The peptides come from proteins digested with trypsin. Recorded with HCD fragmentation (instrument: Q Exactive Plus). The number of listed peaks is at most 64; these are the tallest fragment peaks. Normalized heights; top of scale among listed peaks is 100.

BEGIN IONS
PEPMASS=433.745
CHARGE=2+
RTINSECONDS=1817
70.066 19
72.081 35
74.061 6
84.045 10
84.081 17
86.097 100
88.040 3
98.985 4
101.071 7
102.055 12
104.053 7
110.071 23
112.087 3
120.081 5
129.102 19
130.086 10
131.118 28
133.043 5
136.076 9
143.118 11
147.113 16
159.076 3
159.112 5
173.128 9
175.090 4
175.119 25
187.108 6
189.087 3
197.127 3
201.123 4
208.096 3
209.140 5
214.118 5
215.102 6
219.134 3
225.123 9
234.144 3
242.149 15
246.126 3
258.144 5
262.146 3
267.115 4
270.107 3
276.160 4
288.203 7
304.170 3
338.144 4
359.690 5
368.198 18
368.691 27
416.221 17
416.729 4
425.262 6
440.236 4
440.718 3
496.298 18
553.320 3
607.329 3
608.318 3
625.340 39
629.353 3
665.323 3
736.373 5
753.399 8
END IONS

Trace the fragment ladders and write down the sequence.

The precursor ion (m/z 433.745, charge 2+) has a neutral mass of 865.475 Da.

Here is the y series, read from the C-terminus and starting from water plus a proton (19.018):
y1 175.119: +156.101 = R
y2 288.203: +113.084 = L/I
y3 425.262: +137.059 = H
y4 496.298: +71.036 = A
y5 625.340: +129.042 = E
y6 753.399: +128.059 = Q
From the last y ion to the intact peptide (MH+): 113.08 = L/I

matched_peptide = LQEAHLR; calculated_mass = 865.477 Da. Telling L from I takes more than these masses.

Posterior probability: 0.99
Identified fragments:
ion	m/z
y1	175.12
y2	288.20
y3	425.26
y4	496.30
y5	625.34
y6	753.40
b2	242.15
y5-H2O	607.33
y5-NH3	608.32
y5-H2O²⁺	304.17
y6-NH3	736.37
y6-H2O²⁺	368.20
y6-NH3²⁺	368.69
b2-NH3	225.12
internal EAH	338.14
Imm-E-H2O	84.05
Imm-L/I	86.10
Imm-Q	101.07
Imm-E	102.06
Imm-H	110.07
Imm-R-NH3	112.09